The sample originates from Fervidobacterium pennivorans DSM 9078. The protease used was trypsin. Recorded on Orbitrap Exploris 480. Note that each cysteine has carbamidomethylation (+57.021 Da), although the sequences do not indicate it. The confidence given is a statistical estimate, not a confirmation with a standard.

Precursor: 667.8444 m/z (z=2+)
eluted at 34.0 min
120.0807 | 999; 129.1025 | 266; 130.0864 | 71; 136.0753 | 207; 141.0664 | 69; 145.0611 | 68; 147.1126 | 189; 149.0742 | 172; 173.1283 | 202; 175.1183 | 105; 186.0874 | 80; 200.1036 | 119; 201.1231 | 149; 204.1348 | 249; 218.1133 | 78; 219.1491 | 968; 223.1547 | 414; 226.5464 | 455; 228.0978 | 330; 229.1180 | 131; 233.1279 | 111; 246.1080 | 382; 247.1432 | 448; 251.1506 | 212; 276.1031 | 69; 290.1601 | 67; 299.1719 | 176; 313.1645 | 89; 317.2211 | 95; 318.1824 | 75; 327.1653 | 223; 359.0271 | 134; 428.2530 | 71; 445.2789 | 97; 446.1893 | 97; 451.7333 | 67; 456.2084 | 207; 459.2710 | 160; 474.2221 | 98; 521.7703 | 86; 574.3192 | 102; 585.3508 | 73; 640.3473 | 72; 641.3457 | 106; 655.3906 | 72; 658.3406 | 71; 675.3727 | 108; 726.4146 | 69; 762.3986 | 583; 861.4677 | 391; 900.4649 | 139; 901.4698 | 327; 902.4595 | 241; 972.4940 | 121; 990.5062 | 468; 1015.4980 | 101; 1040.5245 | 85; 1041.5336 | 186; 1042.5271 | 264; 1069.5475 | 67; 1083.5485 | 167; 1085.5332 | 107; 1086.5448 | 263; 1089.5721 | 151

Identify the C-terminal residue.
The residue is lysine (K).

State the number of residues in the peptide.
Residue count: 13.

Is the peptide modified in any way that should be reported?
No.

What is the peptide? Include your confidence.
- SGTVEVSTEQIGK (confidence 99%)

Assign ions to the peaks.
y1-18 129.1025; y1-17 130.0864; b2 145.0611; y1 147.1126; y2 204.1348; a3 218.1133; b3-18 228.0978; b3 246.1080; int QIG 299.1719; y3 317.2211; b4-18 327.1653; y4-17 428.2530; y4 445.2789; int STEQ 446.1893; b5-18 456.2084; b5 474.2221; y5 574.3192; y6-17 658.3406; y6 675.3727; y7 762.3986; y8 861.4677; y9-18 972.4940; y9 990.5062; y10 1089.5721

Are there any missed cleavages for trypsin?
None present.

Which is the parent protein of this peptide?
Transcriptional repressor NrdR (nrdR, H9UDE9), residues 98 to 110.

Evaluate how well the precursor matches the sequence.
The calculated value is m/z 667.8435, and the resulting error is +1.3 ppm.